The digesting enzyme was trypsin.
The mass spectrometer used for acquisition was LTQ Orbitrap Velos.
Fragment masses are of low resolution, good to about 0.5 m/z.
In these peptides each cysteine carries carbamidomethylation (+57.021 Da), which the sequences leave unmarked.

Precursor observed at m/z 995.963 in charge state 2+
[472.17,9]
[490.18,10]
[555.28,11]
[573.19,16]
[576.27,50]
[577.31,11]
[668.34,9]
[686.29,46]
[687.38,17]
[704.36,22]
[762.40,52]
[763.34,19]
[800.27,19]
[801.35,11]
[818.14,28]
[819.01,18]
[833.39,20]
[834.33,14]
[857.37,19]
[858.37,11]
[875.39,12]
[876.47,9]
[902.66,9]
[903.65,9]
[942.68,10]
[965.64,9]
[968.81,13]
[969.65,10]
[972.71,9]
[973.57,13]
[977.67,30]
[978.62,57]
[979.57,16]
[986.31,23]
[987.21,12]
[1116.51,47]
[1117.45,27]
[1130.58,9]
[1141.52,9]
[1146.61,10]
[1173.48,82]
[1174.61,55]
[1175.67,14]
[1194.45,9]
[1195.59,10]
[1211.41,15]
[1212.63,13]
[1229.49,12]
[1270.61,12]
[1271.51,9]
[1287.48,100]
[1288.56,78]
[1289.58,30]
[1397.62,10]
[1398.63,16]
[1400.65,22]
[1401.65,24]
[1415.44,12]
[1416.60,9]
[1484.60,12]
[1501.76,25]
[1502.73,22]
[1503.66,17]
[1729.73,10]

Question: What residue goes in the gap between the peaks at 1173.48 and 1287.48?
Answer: The distance between the peaks is 114.00, which fits the residue mass of asparagine (N), 114.04.

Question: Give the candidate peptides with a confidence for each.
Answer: GETAMTINGPWAWSNIDK (0.99)

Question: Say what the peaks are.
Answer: 472.17 = b5-H2O or y4-NH3, 490.18 = b5, 573.19 = b6-H2O, 576.27 = y5, 577.31 = y5+i, 686.29 = b7-H2O, 687.38 = b7-H2O+i, 704.36 = b7, 762.40 = y6, 763.34 = y6+i, 800.27 = b8-H2O, 833.39 = y7, 857.37 = b9-H2O, 875.39 = b9, 1116.51 = y9, 1117.45 = y9+i, 1141.52 = b11-NH3, 1173.48 = y10, 1174.61 = y10+i, 1229.49 = b12, 1287.48 = y11, 1288.56 = y11+i, 1397.62 = b13-H2O, 1398.63 = b13-NH3, 1400.65 = y12, 1401.65 = y12+i, 1484.60 = b14-H2O, 1501.76 = y13, 1729.73 = b16

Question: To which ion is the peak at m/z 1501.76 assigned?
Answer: m/z 1501.76 corresponds to y13, i.e. the last 13 residues (TINGPWAWSNIDK), charge 1+.

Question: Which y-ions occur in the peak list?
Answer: y5, y6, y7, y9, y10, y11, y12 and y13.

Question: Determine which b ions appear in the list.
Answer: b5, b7, b9, b12 and b16.